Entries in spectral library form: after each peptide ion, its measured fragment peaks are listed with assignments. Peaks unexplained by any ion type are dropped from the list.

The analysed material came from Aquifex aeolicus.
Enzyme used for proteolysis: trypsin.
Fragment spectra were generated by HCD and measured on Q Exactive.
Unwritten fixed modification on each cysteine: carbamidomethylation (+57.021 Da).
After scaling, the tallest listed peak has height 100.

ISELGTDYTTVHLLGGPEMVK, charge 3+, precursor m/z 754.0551
1381.758  18 <y13>
1280.710  21 <y12>
1179.655  20 <y11>
1080.586  86 <y10>
1074.039  39 <y20(2+)>
1065.029  13 <y20-H2O(2+)>
1030.521  22 <y19(2+)>
1021.523  12 <y19-H2O(2+)>
966.001  47 <y18(2+)>
956.993  7 <y18-H2O(2+)>
943.527  49 <y9>
909.458  100 <y17(2+)>
900.454  17 <y17-H2O(2+)>
880.945  30 <y16(2+)>
830.436  80 <y8>
813.422  12 <y8-NH3>
772.911  32 <y14(2+)>
717.360  67 <y7>
691.378  18 <y13(2+)>
660.341  19 <y6>
640.855  6 <y12(2+)>
603.317  10 <y5>
540.798  9 <y10(2+)>
407.216  10 <y8-NH3(2+)>
387.186  16 <internal SELG>
377.222  14 <y3>
330.166  65 <b3>
312.155  100 <b3-H2O>
274.103  7 <internal GTD>
246.181  19 <y2>
243.133  12 <internal EL>
228.134  10 <internal LGG>
227.175  11 <internal LL>
227.103  11 <internal PE>
217.082  35 <internal SE>
215.139  24 <internal EL-CO>
201.123  50 <b2>
199.181  11 <internal LL-CO>
199.071  17 <internal SE-H2O>
189.086  13 <internal SE-CO>
183.113  49 <b2-H2O>
173.128  46 <a2>
171.113  6 <internal LG>
Certainty: 0.99

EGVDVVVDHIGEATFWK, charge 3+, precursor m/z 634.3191
1302.650  11 <y11>
1284.635  4 <y11-H2O>
1203.580  25 <y10>
1088.552  16 <y9>
951.494  37 <y8>
857.941  4 <y15(2+)>
838.408  83 <y7>
808.410  33 <y14(2+)>
799.899  5 <y14-NH3(2+)>
799.403  4 <y14-H2O(2+)>
781.385  7 <y6>
750.894  20 <y13(2+)>
701.361  62 <y12(2+)>
652.332  43 <y11(2+)+i>
651.827  41 <y11(2+)>
642.822  8 <y11-H2O(2+)>
602.293  26 <y10(2+)>
593.289  5 <y10-H2O(2+)>
581.304  11 <y4>
544.780  29 <y9(2+)>
482.224  18 <b5-H2O>
480.261  11 <y3>
465.246  7 <internal VDHI>
451.231  16 <internal VVDH>
413.240  4 <internal VDVV>
401.166  7 <b4>
383.156  100 <b4-H2O>
371.193  4 <internal GVDV>
366.177  6 <internal DHI>
352.161  22 <internal VDH>
334.152  6 <internal FW>
333.191  36 <y2>
316.164  6 <y2-NH3>
314.171  23 <internal VDV>
286.140  6 <b3>
272.124  6 <internal GVD>
268.129  33 <b3-H2O>
253.093  17 <internal DH>
251.151  5 <internal HI>
225.098  4 <internal DH-CO>
223.154  4 <internal HI-CO>
215.103  31 <internal VD>
199.144  10 <internal VV>
187.107  31 <internal VD-CO>
187.071  33 <b2>
171.149  15 <internal VV-CO>
169.061  22 <b2-H2O>
159.091  40 <immonium W>
159.076  5 <a2>
Certainty: 0.99